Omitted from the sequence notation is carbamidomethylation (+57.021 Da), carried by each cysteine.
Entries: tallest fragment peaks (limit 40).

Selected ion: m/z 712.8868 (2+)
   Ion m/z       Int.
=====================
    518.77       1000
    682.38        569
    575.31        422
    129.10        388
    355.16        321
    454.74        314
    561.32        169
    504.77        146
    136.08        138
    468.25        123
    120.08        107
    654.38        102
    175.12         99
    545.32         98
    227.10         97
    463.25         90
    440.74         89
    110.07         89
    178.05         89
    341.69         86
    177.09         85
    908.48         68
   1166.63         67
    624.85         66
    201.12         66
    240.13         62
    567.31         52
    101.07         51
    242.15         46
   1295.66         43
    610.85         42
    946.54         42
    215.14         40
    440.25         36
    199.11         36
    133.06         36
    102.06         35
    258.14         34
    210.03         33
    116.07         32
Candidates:
- RQLFHPEQLVTG (prob. 99%)
Modifications: none
Calculated mass: 1423.7572 Da
Intensity explained: 69%
Bonds covered: 6 of 11
Precursor neutral mass: 1423.759 Da
Specificity: one end was not made by the enzyme
Stretches of unproven order: R1-F4, P6-E7, T11-G12
Peak assignments: {"177.09": "y2+", "545.32": "b4+", "682.38": "b5+", "908.48": "b7+", "454.74": "b7++", "518.77": "b8++", "575.31": "b9++", "624.85": "b10++", "258.14": "y3-H2O+", "654.38": "a5+", "199.11": "int. PE-CO", "201.12": "int. VT", "227.10": "int. PE", "242.15": "int. QL", "355.16": "int. PEQ", "468.25": "int. PEQL", "567.31": "int. PEQLV", "101.07": "imm. Q", "102.06": "imm. E", "110.07": "imm. H", "120.08": "imm. F"}

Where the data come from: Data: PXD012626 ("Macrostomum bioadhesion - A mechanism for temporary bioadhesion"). The sample was sourced from Macrostomum lignano. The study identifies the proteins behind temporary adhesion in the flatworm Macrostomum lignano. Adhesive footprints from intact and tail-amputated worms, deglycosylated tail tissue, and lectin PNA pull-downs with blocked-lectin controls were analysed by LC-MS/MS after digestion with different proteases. Recorded for this sample: strain: DV1; material: tail tissue; extract: deglycosylated. Proteins were cut into peptides with Lys-N. For these measurements the instrument was Q Exactive and fragmentation was done by HCD.